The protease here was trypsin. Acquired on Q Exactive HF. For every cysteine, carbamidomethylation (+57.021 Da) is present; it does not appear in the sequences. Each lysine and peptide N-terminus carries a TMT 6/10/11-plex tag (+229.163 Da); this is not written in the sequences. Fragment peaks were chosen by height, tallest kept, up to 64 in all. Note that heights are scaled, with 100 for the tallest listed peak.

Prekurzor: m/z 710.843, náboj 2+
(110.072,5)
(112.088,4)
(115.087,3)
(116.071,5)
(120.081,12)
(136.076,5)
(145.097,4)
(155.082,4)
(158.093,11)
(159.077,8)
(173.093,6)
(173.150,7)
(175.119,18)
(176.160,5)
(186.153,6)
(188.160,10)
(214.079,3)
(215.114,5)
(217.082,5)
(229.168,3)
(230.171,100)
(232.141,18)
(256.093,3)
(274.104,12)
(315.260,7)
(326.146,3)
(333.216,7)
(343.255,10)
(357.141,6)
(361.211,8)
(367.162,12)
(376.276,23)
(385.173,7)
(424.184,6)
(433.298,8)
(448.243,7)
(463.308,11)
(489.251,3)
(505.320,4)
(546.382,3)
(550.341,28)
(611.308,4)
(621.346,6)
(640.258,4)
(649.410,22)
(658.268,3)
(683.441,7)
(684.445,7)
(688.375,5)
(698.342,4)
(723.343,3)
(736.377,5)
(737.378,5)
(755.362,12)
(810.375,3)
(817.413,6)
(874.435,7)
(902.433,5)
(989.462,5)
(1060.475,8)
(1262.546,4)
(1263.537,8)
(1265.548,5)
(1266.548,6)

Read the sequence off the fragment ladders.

Taking the precursor at m/z 710.843 with its charge of 2+, we get a neutral mass of 1419.671 Da.

y ions: C-terminus first, starting mass water plus a proton (19.018):
y1 175.119: +156.101 = R
y2 232.141: +57.022 = G
y 723.343: +491.202 = unidentified residues
y 810.375: +87.032 = S
y 1060.475: +250.100 = possibly S + Y (order not shown)
Beyond the last y ion, up to the whole peptide (MH+): 360.20 = M with the terminal +229.16

We read the b series from the N-terminus, starting from a proton (1.007):
b1 361.211: +360.204 = M with the terminal +229.16
b2 448.243: +87.032 = S
b3 611.308: +163.065 = Y
b4 698.342: +87.034 = S
b5 755.362: +57.020 = G
b6 902.433: +147.071 = F
b7 989.462: +87.029 = S

Joining the ladders at b 989.462 and y 232.141: 200.08 = possibly A + E (order not shown)

From these steps alone: MSYSGFS<gap 200.08>GR.

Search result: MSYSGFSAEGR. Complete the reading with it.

200.08 = AE (calculated 200.080)
Peptide mass: 1419.666 Da (calculated).

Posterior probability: 99%
Matched peaks:
mz,ion
230.171,whole tag
175.119,y1
232.141,y2
120.081,imm. F
755.362,b5
158.093,y1-NH3
361.211,b1
1060.475,y10
448.243,b2
333.216,a1
874.435,a6
902.433,b6
215.114,y2-NH3
136.076,imm. Y
989.462,b7
112.088,imm. R-NH3
698.342,b4
611.308,b3
810.375,y8
723.343,y7